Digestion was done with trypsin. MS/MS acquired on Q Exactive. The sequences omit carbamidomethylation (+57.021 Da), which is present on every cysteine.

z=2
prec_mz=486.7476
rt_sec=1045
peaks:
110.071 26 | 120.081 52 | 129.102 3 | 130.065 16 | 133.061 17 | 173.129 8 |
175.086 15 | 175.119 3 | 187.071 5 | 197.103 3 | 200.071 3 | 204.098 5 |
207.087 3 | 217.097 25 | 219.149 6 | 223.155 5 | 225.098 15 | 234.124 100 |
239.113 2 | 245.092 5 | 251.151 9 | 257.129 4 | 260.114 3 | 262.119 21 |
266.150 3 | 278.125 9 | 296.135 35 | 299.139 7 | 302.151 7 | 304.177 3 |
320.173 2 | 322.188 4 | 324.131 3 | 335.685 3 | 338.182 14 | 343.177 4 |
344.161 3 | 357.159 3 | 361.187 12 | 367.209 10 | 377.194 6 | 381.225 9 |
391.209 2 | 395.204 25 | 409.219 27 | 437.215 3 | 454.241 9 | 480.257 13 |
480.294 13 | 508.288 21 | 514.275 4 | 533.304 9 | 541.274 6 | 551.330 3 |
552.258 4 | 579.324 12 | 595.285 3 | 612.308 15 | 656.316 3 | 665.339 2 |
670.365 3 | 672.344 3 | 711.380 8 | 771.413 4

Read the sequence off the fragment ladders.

Charge 2+ and m/z 486.7476 put the neutral mass of the precursor at 971.481 Da.

Stepping through the y ions from the C-terminus, beginning from water plus a proton (19.018):
y1 133.061: +114.043 = N
y2 204.098: +71.037 = A
y4 454.241: +250.143 = maybe H + L/I; order not shown
y5 541.274: +87.033 = S
y6 612.308: +71.034 = A
y7 711.380: +99.072 = V
Final y -> MH+: 261.11 = maybe F + N; order not shown

b series from the N-terminal end, starting value H+ (1.007):
b2 262.119: +261.112 = maybe F + N; order not shown
b3 361.187: +99.068 = V
b(n) 656.316: +295.129 = a stretch that the mass alone does not identify
Last b -> MH+ - H2O (whole peptide): 298.16 = a stretch that the mass alone does not identify

Across the two ladders, b 656.316 to the complement of y 454.241: 137.06 = H
Across the two ladders, b 656.316 to the complement of y 204.098: 113.08 = L/I

What the steps support is <261.112>VASHLAN; they leave the rest open. Each L may be isoleucine.

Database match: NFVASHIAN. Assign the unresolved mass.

The gap of 261.112 is NF, calculated 261.111.
Whole peptide: calculated 971.482 Da, measured 971.481.

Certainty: 99%
Peak identities: 133.06 y1; 204.10 y2; 454.24 y4; 541.27 y5; 612.31 y6; 711.38 y7; 262.12 b2; 361.19 b3; 656.32 b6; 187.07 y2-17; 437.22 y4-17; 595.29 y6-17; 245.09 b2-17; 343.18 b3-18; 344.16 b3-17; 234.12 a2; 197.10 internal SH-28; 207.09 internal SH-18; 223.16 internal HI-28; 225.10 internal SH; 251.15 internal HI; 278.13 internal ASH-18; 296.14 internal ASH; 320.17 internal SHI-18; 322.19 internal HIA; 338.18 internal SHI; 395.20 internal VASH; 409.22 internal ASHI; 110.07 imm. H; 120.08 imm. F